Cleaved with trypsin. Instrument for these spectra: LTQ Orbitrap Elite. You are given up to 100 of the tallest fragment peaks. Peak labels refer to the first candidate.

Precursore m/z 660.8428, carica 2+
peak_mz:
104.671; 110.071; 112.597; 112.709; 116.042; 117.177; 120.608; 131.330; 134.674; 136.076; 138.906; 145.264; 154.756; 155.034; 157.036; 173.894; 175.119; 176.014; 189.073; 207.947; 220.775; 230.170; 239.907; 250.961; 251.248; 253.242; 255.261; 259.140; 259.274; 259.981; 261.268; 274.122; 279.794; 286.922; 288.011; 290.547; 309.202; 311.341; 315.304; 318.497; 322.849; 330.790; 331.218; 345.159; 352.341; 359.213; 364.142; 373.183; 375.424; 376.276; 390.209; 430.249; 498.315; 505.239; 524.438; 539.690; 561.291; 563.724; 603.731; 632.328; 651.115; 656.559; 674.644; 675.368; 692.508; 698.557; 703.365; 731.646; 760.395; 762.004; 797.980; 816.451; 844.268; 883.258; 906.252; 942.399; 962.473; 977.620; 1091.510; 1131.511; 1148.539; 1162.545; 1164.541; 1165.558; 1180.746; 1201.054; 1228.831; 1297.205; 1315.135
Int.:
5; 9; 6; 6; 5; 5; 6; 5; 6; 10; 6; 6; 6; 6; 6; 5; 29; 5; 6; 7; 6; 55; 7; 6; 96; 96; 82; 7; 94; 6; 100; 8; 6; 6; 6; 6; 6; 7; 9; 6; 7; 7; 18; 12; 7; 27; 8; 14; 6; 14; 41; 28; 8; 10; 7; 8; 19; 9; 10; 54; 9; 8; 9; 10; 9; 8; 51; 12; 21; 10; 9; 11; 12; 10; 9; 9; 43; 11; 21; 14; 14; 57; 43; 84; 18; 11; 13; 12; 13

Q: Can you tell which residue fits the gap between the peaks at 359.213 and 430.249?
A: The gap equals 71.036 and corresponds to alanine (A), which has a residue mass of 71.037.

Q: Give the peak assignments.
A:
175.119  y1+
230.170  whole tag
259.140  y2-NH3+
274.122  internal AMA
331.218  a1+
345.159  internal AMAA
359.213  b1+
373.183  y3-NH3+
390.209  y3+
430.249  b2+
505.239  y4+
561.291  b3+
632.328  b4+
675.368  a5+
703.365  b5+
760.395  y7+
816.451  b6+
962.473  y9+

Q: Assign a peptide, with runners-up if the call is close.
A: [+229.1629]-EAMAAIDNTR
How sure: very high, 99%
Next best: n/a

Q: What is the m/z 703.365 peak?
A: The identity of the m/z 703.365 peak is b5+: the first 5 residues (EAMAA), charge 1+.

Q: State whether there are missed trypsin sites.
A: None.